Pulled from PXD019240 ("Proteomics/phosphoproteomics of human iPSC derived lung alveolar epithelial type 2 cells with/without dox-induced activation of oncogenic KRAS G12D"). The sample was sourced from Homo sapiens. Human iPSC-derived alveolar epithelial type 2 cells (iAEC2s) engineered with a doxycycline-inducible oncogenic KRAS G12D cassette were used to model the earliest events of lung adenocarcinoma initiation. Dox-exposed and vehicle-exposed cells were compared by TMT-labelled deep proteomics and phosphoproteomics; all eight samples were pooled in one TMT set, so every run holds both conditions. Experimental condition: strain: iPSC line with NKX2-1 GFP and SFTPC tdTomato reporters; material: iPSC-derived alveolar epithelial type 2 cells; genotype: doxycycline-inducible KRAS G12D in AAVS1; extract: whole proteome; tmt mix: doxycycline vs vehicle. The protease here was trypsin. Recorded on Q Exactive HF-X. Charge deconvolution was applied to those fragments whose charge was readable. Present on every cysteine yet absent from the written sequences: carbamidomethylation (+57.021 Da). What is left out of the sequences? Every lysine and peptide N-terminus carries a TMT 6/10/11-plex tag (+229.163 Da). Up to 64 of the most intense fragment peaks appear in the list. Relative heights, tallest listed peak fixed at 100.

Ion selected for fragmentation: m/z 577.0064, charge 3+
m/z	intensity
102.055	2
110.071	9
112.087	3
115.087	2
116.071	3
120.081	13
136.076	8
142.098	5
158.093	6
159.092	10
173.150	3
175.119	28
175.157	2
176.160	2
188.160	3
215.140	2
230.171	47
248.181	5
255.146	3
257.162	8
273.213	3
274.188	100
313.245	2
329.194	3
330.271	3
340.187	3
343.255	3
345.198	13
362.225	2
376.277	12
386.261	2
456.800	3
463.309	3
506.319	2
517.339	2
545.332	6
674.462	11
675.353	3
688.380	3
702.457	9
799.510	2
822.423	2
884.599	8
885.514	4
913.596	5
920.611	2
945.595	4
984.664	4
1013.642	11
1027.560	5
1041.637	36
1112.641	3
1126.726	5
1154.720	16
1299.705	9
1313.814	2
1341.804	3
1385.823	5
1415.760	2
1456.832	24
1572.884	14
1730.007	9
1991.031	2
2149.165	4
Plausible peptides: {"DKPLELWDVR": 0.99}
Molecular formula: C74[13C]8H131N17[15N]2O21
Monoisotopic mass: 1727.9976 Da
Error: -0.1 ppm
Share of listed intensity explained: 60%
Backbone bonds with an ion: 8 of 9
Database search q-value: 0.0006
Precursor neutral mass: 1727.997 Da
Residues the ladder does not order: W7-D8
Matched peaks:
274.188  y2
230.171  cleaved tag
1041.637  b5
175.119  y1
1154.720  b6
345.198  b1
1013.642  a5
674.462  a2
159.092  immonium W
702.457  b2
257.162  y2-NH3
158.093  y1-NH3
1027.560  y8
1126.726  a6
112.087  immonium R-NH3
688.380  y5
340.187  internal PLE
456.800  b4(2+)
102.055  immonium E
799.510  b3